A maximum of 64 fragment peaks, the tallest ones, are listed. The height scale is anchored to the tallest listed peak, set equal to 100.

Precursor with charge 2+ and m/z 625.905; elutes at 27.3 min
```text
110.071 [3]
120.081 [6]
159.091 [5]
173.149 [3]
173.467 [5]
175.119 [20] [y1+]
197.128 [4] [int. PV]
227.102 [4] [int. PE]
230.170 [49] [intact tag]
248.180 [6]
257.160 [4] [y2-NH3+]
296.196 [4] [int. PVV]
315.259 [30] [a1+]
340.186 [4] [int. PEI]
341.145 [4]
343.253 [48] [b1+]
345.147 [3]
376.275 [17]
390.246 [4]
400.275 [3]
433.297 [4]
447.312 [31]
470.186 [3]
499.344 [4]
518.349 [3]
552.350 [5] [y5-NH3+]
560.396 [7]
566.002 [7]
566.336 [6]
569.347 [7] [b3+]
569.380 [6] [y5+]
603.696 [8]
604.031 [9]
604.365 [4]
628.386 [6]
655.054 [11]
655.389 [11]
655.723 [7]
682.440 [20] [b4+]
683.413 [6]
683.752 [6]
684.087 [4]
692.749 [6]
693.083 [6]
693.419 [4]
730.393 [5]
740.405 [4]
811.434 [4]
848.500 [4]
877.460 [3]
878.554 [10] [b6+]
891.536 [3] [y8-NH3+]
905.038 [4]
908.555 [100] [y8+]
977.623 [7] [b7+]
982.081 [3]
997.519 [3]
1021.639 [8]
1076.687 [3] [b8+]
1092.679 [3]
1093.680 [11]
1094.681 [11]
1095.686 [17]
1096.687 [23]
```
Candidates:
#1 [+229.1629]-LPEIPVVVR	99%
Molecular formula: C56[13C]4H104N13[15N]O14
Calculated mass: 1249.7961 Da
Intensity explained: 51%
Cleavages seen: 6 of 8
Species: Chaetomium thermophilum
Precursor neutral mass: 1249.795 Da

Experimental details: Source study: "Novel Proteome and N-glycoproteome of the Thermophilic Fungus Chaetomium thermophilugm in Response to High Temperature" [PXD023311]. The sample was taken from Thermochaetoides thermophila. Recorded for this sample: strain: CGMCC 3.17990; material: mycelium; medium: CCM medium; time: 3 days growth; temperature: 30, 50 and 55 °C mixed in one TMT set; fraction: 2. Digested with trypsin. How were the spectra acquired? On Q Exactive Plus, using HCD.